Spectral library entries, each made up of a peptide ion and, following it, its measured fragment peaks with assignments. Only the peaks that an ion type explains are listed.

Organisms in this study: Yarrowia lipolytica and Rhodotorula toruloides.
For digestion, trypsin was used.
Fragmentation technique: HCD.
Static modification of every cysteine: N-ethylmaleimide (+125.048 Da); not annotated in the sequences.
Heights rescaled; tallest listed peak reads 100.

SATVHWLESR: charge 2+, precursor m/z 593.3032
110.070 39 immonium H
131.080 19 a_2+
158.091 5 y_1-NH3+
159.075 16 b_2+
175.118 20 y_1+
237.133 9 internal VH
242.112 31 b_3-H2O+
245.124 4 y_2-NH3+
260.123 28 b_3+
262.150 52 y_2+
296.150 8 internal HW-CO
324.144 13 internal HW
338.182 6 internal TVH
341.181 14 b_4-H2O+
391.194 11 y_3+
414.211 75 y_6++
463.747 8 y_7++
468.258 14 a_5+
496.251 19 b_5+
504.277 34 y_4+
514.268 13 y_8++
566.272 5 internal HWLE
584.298 13 parent-H2O++
682.325 7 b_6+
690.356 95 y_5+
795.420 4 b_7+
810.387 5 y_6-NH3+
827.415 100 y_6+
924.450 7 b_8+
926.483 21 y_7+
1027.533 16 y_8+
Confidence: 0.99

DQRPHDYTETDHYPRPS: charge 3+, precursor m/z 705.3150
110.070 11 immonium H
203.100 5 y_2+
317.653 5 b_5++
375.167 13 b_6++
378.689 17 y_6++
400.192 6 b_3+
456.252 38 y_4+
456.697 7 b_7++
486.727 7 y_8++
498.217 7 b_8-H2O++
507.221 4 b_8++
571.741 6 b_9++
601.771 5 y_10++
619.313 24 y_5+
634.299 7 b_5+
666.967 100 y_16+++
679.777 13 b_11++
683.299 19 y_11++
699.306 32 parent-H2O+++
748.307 15 b_12++
749.323 13 b_6+
756.372 18 y_6+
829.837 12 b_13++
857.865 9 y_14++
871.395 9 y_7+
912.392 5 b_7+
972.439 12 y_8+
1101.481 8 y_9+
1142.466 5 b_9+
1202.527 7 y_10+
1243.516 7 b_10+
1358.540 19 b_11+
Confidence: 0.99

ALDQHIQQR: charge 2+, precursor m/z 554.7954
110.070 22 immonium H
157.132 73 a_2+
175.118 14 y_1+
185.127 29 b_2+
300.155 10 b_3+
303.176 31 y_2+
341.192 31 y_5++
381.151 12 internal DQH
396.707 44 y_6-NH3++
405.222 30 y_6++
431.235 71 y_3+
454.223 12 y_7-NH3++
462.735 100 y_7++
519.276 28 y_8++
537.277 32 a_5+
544.319 91 y_4+
545.794 20 parent-H2O++
546.283 57 parent-NH3++
547.261 9 b_5-H2O+
565.270 34 b_5+
678.357 25 b_6+
681.378 100 y_5+
792.404 17 y_6-NH3+
806.413 13 b_7+
809.438 28 y_6+
907.435 16 y_7-NH3+
924.462 82 y_7+
Confidence: 0.99